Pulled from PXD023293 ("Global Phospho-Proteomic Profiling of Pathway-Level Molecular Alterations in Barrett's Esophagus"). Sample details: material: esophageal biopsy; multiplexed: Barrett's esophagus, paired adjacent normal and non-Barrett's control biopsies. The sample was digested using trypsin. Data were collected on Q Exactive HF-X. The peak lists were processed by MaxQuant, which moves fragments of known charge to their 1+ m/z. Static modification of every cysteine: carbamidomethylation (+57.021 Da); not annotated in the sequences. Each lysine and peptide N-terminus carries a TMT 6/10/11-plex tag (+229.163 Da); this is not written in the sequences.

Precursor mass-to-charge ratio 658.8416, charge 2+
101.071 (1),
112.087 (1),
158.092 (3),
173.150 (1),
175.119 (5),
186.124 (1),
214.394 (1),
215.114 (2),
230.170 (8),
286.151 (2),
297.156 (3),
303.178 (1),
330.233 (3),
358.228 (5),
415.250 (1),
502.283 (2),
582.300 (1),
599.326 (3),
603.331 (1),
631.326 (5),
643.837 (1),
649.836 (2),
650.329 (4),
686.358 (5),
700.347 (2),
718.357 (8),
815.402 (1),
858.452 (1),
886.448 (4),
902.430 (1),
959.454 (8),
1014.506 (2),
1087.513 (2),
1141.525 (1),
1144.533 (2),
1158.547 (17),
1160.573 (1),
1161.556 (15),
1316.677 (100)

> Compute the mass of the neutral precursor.
1315.669 Da, i.e. (m/z − 1.00728) × 2.

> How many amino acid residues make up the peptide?
Residue count: 11.

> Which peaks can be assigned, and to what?
y1 +R at 175.119, y3 +AG at 303.178, y6 +PAQ at 599.326, y7 +S at 686.358, y9 +SE at 902.430, y10 +G at 959.454, b1 +Q at 358.228, b2 +G at 415.250, b3 +S at 502.283, b4 +E at 631.326, b5 +S at 718.357, b6 +P at 815.402, b7 +A at 886.448, b8 +Q at 1014.506, y1-17 at 158.092, y2-17 at 215.114, y3-17 at 286.151, y6-17 at 582.300, b5-18 at 700.347, a1 at 330.233, a4 at 603.331, a7 at 858.452, precursor-18^2+ at 649.836, precursor-17^2+ at 650.329, precursor at 1316.677, int(PAQ) at 297.156, immonium Q at 101.071, immonium R-17 at 112.087, tag ion at 230.170

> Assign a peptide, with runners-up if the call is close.
QGSESPAQAGR
Reliability: almost certain

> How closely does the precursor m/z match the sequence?
With a calculated m/z of 658.8414, the error comes to +0.2 ppm.